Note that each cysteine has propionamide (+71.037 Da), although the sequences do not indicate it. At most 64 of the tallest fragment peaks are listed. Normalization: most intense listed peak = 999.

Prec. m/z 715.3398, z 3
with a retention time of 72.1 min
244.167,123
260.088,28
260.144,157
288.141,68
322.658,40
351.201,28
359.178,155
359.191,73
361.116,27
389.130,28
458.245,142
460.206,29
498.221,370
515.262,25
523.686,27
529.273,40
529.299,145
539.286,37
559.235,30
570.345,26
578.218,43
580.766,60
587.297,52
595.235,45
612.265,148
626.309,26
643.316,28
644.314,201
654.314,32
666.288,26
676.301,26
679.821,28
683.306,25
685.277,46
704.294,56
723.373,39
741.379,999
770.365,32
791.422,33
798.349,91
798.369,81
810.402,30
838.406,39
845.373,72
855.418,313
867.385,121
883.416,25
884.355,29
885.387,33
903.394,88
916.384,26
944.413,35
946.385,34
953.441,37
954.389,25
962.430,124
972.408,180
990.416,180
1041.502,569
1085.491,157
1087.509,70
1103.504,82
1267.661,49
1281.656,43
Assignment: CIAVGESDGSIWNPDGIDPK (99%)
PTMs: only the fixed ones
Precursor error: +3.9 ppm
Explained intensity: 72%
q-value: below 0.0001
Precursor neutral mass: 2142.998 Da
Stretches of unproven order: C1-I2, S7-G9, P14-D15, G16-I17, P19-K20
Peak labels:
741.379: y7
1041.502: y9
498.221: int(PDGID)
855.418: y8
644.314: b6
990.416: b10
972.408: b10-H2O
1085.491: b11-H2O
260.144: a2
359.178: b3
529.299: y5
458.245: b4
962.430: a10
244.167: y2
903.394: b9
1103.504: b11
359.191: y3
288.141: b2
723.373: y7-H2O
838.406: y8-NH3
885.387: b9-H2O
260.088: int(SDG)
389.130: int(GESD)
626.309: y6-H2O
515.262: b5

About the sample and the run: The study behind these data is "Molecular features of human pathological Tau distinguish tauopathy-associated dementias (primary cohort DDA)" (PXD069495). Sample source (organism): Homo sapiens. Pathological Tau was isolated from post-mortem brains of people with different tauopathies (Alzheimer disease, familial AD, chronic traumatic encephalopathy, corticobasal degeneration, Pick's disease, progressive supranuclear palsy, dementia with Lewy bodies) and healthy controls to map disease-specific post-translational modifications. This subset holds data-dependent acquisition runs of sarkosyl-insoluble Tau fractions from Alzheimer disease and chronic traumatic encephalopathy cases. Conditions of this sample: material: cerebral cortex; clinical group: Alzheimer disease; extract: sarkosyl-insoluble fraction. Protease for the digest: trypsin. Spectrometer: timsTOF Pro.